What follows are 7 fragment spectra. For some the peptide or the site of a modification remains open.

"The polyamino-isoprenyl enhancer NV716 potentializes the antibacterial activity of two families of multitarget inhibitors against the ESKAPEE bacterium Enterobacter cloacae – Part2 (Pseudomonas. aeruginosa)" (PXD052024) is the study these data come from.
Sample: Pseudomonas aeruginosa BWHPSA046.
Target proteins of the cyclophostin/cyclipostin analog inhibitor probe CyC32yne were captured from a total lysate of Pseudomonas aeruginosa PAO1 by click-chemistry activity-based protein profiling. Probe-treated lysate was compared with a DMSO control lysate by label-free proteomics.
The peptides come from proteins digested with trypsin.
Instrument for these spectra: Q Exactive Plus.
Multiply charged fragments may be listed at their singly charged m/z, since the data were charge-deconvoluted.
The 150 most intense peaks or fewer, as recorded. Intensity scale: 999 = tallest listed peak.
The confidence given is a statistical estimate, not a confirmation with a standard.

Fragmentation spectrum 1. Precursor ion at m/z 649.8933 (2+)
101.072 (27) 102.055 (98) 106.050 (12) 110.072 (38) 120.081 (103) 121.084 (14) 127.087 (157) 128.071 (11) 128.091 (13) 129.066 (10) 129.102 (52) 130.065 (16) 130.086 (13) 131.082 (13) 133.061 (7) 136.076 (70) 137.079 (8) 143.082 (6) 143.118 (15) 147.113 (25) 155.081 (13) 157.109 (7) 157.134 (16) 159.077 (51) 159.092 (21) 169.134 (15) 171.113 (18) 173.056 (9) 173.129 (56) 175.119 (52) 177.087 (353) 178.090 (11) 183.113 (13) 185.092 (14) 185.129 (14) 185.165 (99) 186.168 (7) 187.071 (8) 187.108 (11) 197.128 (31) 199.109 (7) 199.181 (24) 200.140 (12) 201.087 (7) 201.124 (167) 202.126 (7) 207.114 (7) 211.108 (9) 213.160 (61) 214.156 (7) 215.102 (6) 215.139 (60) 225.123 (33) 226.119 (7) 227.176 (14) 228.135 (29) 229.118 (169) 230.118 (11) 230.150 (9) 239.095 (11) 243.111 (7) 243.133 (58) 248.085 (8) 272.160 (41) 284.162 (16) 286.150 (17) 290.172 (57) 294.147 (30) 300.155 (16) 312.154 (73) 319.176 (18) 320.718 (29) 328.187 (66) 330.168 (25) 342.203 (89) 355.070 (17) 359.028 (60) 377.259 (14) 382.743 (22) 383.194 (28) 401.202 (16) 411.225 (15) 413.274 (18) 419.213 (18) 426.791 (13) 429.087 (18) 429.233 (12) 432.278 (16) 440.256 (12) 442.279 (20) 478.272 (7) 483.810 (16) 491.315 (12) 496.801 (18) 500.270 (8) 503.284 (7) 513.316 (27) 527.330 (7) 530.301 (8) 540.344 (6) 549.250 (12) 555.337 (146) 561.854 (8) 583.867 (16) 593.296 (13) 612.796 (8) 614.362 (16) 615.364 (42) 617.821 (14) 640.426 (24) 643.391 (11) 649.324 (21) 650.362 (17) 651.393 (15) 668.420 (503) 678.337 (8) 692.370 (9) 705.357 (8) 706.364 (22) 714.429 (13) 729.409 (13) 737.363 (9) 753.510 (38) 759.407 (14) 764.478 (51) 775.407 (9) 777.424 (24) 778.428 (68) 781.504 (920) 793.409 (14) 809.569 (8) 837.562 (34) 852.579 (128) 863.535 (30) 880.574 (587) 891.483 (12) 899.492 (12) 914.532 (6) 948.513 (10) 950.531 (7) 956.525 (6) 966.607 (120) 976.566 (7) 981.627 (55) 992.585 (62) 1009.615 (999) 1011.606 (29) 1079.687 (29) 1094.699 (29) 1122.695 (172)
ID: RLNK(+43.01)LLVELSA [fairly confident]
Modified residues: carbamylation on K4
Calculated monoisotopic mass: 1297.7718 Da
Protein: Chaperone protein HtpG (htpG, Q9I3C5)
Neutral mass: 1297.772 Da
Residues whose order the peaks leave open: R1-K4, S10-A11
Marked peaks: 1009.615 b8; 781.504 b6; 880.574 b7; 668.420 b5; 177.087 y2; 1122.695 b9; 229.118 int. VE; 201.124 int. LS; 555.337 b4; 852.579 a7; 185.165 int. LV-CO; 102.055 Imm-E; 342.203 int. LVE; 312.154 int. ELS-H2O; 992.585 b8-NH3; 213.160 int. LV; 215.139 int. EL-CO; 243.133 int. EL; 290.172 y3; 173.129 int. LS-CO; 981.627 a8; 159.077 y2-H2O; 764.478 b6-NH3; 272.160 y3-H2O; 753.510 a6; 225.123 int. EL-H2O; 1094.699 a9; 228.135 int. LN; 330.168 int. ELS; 640.426 a5; 199.181 int. LL-CO; 382.743 b6-NH3^2; 496.801 b8-NH3^2; 419.213 y4; 286.150 int. NK(+43.01); 432.278 b7-NH3^2; 401.202 y4-H2O; 227.176 int. LL; 183.113 int. LS-H2O; 429.233 int. VELS; 200.140 int. LN-CO; 178.090 y2 13C; 211.108 int. VE-H2O; 500.270 y5-H2O; 561.854 b9^2; 202.126 int. LS 13C; 186.168 int. LV-CO 13C

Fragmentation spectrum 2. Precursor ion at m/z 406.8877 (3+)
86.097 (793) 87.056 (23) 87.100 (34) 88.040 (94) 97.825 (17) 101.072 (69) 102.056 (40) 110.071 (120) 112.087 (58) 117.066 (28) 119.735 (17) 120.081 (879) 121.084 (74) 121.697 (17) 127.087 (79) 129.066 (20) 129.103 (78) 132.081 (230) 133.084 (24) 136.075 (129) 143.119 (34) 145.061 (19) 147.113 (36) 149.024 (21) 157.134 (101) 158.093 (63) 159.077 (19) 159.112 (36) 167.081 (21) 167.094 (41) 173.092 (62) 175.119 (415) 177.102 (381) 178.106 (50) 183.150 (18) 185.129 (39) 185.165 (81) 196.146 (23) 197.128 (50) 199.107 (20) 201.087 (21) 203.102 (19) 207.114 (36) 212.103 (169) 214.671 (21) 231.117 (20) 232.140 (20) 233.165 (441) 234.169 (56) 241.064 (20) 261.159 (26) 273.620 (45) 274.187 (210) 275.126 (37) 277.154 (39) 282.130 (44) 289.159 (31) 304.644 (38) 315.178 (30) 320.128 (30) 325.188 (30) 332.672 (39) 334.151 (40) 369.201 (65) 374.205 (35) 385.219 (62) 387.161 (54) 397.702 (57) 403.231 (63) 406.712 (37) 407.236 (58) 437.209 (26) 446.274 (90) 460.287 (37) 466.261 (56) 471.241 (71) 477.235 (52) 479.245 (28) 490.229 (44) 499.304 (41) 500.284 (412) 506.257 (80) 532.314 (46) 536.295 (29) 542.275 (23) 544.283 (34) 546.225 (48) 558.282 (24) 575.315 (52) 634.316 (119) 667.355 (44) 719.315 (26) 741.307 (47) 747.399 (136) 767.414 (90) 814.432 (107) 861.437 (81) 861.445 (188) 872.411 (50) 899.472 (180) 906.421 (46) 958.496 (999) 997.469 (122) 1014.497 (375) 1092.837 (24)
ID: FLPNLQHH(+57.02)R [leaning]
Neutral mass: 1217.641 Da
Marked peaks: 958.496 y7; 120.081 Imm-F; 86.097 Imm-L/I; 233.165 a2; 175.119 y1; 861.445 y6; 212.103 int. PN; 747.399 y5; 110.071 Imm-H; 634.316 y4; 506.257 y3; 121.084 Imm-F 13C; 471.241 y7-NH3^2; 101.072 Imm-Q; 369.201 y2; 158.093 y1-NH3; 112.087 Imm-R-NH3; 234.169 a2 13C; 374.205 y5^2; 87.100 Imm-L/I 13C; 325.188 int. LPN; 536.295 y8^2; 261.159 b2; 87.056 Imm-N

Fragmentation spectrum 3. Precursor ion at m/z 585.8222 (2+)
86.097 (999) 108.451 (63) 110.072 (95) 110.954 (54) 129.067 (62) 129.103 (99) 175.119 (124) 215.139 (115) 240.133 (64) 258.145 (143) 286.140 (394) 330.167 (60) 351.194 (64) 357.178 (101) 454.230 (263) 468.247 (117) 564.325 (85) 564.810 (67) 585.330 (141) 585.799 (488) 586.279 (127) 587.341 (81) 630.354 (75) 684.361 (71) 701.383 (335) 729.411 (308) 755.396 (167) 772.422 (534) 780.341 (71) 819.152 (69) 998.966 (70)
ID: GDLLAAFHK(+43.01)R [fairly confident]
Modified residues: carbamylation on K9
Calculated monoisotopic mass: 1169.6305 Da
Neutral mass: 1169.630 Da
Residues whose order the peaks leave open: G1-L3, A6-K9
Marked peaks: 86.097 Imm-L/I; 772.422 y6; 286.140 b3; 701.383 y5; 755.396 y6-NH3; 258.145 a3; 175.119 y1; 110.072 Imm-H; 684.361 y5-NH3; 351.194 y5^2

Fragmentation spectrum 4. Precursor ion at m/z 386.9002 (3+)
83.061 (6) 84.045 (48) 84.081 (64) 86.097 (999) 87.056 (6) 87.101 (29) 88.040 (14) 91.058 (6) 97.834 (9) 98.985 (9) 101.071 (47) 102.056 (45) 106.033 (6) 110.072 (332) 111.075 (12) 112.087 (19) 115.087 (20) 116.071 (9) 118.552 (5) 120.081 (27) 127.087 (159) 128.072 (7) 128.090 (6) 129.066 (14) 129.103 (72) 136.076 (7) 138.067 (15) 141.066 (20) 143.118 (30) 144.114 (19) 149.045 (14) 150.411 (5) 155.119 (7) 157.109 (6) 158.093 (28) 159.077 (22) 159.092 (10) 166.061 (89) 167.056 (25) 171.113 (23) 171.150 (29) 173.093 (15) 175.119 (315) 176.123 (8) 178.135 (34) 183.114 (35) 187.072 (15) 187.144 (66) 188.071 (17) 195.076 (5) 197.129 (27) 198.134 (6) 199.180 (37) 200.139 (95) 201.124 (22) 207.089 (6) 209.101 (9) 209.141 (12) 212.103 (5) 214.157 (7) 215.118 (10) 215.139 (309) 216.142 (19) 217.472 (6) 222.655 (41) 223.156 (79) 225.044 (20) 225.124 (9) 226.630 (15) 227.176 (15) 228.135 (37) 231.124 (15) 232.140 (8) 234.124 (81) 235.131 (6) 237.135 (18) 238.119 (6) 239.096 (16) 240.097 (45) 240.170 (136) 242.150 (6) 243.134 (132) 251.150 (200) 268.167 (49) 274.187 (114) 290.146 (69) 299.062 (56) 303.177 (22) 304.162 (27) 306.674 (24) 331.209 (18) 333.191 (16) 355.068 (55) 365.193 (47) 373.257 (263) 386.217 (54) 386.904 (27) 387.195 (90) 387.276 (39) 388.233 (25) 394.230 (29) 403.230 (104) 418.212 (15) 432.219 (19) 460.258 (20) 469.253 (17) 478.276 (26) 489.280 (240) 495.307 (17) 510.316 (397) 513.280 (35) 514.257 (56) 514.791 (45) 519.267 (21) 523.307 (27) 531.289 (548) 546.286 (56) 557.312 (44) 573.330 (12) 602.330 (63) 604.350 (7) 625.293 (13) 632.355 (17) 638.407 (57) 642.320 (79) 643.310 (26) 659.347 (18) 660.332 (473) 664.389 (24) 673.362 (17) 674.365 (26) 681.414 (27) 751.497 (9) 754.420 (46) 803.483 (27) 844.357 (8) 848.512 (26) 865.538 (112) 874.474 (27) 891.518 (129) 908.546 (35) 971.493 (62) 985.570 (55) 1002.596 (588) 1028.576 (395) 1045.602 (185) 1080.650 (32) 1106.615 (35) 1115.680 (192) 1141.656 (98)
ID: LHNLK(+43.01)HVVR [fairly confident]
Modified residues: carbamylation on K5
Calculated monoisotopic mass: 1157.6782 Da
Protein: DNA-directed RNA polymerase subunit beta' (rpoC, Q9HWC9)
Neutral mass: 1157.679 Da
Residues whose order the peaks leave open: none
Marked peaks: 86.097 Imm-L/I; 510.316 y4; 1028.576 y8-NH3; 110.072 Imm-H; 175.119 y1; 373.257 y3; 251.150 b2; 1045.602 y8; 891.518 y7-NH3; 274.187 y2; 200.139 int. NL-CO; 223.156 a2; 365.193 b3; 514.791 y8-NH3^2; 228.135 int. NL; 908.546 y7; 87.101 Imm-L/I 13C; 158.093 y1-NH3; 523.307 y8^2; 681.414 y5; 386.904 p^3; 478.276 b4; 664.389 y5-NH3; 112.087 Imm-R-NH3; 237.135 int. HV; 632.355 b5-NH3; 209.141 int. HV-CO; 111.075 Imm-H 13C; 176.123 y1 13C; 157.109 y1-H2O; 87.056 Imm-N

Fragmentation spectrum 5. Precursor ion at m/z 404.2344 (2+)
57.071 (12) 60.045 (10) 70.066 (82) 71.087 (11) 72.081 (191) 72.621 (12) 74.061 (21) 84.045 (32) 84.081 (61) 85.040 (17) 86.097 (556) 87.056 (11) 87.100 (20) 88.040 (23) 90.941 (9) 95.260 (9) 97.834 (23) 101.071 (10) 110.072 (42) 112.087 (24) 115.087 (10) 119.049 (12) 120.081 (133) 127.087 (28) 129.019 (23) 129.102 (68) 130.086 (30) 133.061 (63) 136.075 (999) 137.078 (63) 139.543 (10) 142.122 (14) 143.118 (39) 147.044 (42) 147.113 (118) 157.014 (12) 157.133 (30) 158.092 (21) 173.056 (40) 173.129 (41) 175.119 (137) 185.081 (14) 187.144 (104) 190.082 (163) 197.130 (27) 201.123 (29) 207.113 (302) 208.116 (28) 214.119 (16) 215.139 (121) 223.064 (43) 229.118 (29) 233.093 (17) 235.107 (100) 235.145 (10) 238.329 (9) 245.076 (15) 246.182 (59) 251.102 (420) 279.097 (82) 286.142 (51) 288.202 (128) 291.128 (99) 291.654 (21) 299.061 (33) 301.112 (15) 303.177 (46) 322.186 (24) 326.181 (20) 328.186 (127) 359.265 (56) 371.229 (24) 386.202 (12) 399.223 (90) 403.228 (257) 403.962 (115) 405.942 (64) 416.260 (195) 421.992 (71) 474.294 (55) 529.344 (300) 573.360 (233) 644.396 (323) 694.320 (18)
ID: YAVDLVK [confident]
Modified residues: none
Calculated monoisotopic mass: 806.4538 Da
Neutral mass: 806.454 Da
Residues whose order the peaks leave open: none
Marked peaks: 136.075 Imm-Y; 86.097 Imm-L/I; 644.396 y6; 207.113 a2; 573.360 y5; 72.081 Imm-V; 328.186 int. VDL; 147.113 y1; 235.107 b2; 399.223 int. AVDL; 129.102 y1-H2O; 137.078 Imm-Y 13C; 84.081 Imm-K-NH3; 246.182 y2; 359.265 y3; 474.294 y4; 286.142 int. AVD; 130.086 y1-NH3; 201.123 int. DL-CO; 229.118 int. DL; 208.116 a2 13C; 88.040 Imm-D; 87.100 Imm-L/I 13C

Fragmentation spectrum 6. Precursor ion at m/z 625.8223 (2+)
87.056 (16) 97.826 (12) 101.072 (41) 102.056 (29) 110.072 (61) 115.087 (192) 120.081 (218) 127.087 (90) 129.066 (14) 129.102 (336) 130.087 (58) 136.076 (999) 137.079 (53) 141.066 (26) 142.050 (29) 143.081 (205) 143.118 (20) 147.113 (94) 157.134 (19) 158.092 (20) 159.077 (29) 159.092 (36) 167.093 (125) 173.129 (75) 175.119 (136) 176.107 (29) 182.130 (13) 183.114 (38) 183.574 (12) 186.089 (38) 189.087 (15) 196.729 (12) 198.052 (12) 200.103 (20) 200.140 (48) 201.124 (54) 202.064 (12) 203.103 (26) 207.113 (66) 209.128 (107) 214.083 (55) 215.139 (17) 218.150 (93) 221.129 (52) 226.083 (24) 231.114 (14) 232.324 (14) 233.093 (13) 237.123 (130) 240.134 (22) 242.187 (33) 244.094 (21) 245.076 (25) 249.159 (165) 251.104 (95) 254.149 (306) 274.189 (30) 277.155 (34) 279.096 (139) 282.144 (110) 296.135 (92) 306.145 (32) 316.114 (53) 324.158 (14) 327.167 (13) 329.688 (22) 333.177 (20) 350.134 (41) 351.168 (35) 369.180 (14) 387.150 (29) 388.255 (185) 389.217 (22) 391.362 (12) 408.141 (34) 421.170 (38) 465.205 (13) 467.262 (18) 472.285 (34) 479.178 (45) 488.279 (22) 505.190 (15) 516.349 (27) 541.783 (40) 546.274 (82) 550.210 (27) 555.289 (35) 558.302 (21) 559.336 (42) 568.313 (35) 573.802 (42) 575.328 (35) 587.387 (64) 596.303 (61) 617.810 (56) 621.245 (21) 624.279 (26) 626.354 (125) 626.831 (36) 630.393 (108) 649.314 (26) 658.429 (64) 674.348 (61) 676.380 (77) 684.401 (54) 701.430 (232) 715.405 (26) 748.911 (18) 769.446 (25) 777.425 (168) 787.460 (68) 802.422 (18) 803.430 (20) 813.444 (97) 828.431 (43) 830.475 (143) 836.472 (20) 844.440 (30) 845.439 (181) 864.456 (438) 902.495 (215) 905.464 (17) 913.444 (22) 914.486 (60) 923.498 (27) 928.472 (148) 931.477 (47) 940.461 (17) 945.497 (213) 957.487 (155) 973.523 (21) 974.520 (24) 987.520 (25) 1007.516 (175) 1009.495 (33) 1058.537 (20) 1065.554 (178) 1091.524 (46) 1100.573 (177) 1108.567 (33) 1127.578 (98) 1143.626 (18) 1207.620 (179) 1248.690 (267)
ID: AAYDEAAK(+43.01)GLAK [leaning]
Neutral mass: 1249.630 Da
Marked peaks: 136.076 Imm-Y; 129.102 y1-H2O; 701.430 y7; 945.497 y9; 143.081 b2; 115.087 a2; 388.255 y4; 928.472 y9-NH3; 830.475 y8; 630.393 y6; 813.444 y8-NH3; 147.113 y1; 218.150 y2; 546.274 y10-NH3^2; 130.087 y1-NH3; 201.124 y2-NH3; 684.401 y7-NH3; 137.079 Imm-Y 13C; 316.114 int. DEA; 200.140 y2-H2O; 1091.524 y10-NH3; 479.178 int. AYDE; 350.134 int. AYD; 421.170 b4; 408.141 int. YDE; 1108.567 y10; 306.145 b3; 102.056 Imm-E; 387.150 int. DEAA; 550.210 b5; 621.245 b6

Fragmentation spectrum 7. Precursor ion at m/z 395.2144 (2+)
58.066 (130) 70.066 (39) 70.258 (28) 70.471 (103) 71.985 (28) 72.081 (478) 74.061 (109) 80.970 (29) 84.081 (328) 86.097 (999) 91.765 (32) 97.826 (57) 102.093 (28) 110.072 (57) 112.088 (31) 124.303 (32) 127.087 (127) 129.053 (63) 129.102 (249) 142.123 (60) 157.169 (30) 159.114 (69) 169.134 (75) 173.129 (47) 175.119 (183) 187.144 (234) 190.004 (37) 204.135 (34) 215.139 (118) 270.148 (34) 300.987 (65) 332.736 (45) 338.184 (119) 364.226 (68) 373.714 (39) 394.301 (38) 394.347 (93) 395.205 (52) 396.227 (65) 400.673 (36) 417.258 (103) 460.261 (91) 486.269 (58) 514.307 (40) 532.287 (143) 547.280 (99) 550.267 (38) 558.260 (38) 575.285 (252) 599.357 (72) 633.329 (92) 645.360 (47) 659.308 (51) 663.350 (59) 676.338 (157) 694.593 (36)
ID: LTDGK(+43.01)GR [fairly confident]
Modified residues: carbamylation on K5
Calculated monoisotopic mass: 788.4141 Da
Neutral mass: 788.414 Da
Residues whose order the peaks leave open: G4-G6
Marked peaks: 86.097 Imm-L/I; 575.285 y5; 187.144 a2; 175.119 y1; 676.338 y6; 215.139 b2; 74.061 Imm-T; 460.261 y4; 659.308 y6-NH3; 558.260 y5-NH3; 112.088 Imm-R-NH3